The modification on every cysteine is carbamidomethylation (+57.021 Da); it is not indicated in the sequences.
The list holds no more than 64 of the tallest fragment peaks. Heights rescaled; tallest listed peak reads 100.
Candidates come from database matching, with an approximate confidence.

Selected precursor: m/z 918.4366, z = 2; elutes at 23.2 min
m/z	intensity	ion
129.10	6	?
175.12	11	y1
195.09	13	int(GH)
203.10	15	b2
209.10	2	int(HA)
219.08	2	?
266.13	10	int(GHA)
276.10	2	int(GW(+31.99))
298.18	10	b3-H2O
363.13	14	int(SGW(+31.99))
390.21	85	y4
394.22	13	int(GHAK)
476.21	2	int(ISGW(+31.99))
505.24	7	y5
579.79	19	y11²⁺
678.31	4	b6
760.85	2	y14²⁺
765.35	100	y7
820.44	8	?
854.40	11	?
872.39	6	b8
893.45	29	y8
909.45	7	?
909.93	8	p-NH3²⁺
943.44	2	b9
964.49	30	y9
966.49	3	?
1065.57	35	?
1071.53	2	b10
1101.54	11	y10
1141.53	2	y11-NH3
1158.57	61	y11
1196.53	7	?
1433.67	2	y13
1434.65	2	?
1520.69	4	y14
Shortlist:
* TTISGW(+31.99)GHAKPYDAGSR | 0.90
Modified residues: dioxidation on W6 | Formula: C79H118N24O27 | Calculated monoisotopic mass: 1834.8598 Da | Backbone bonds with an ion: 11 of 16 | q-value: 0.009 | Measured neutral mass: 1834.859 Da | Residues the ladder does not order: G5-W6, P11-Y12, A14-S16

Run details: Cleaved with trypsin. Analysis was carried out on Q Exactive.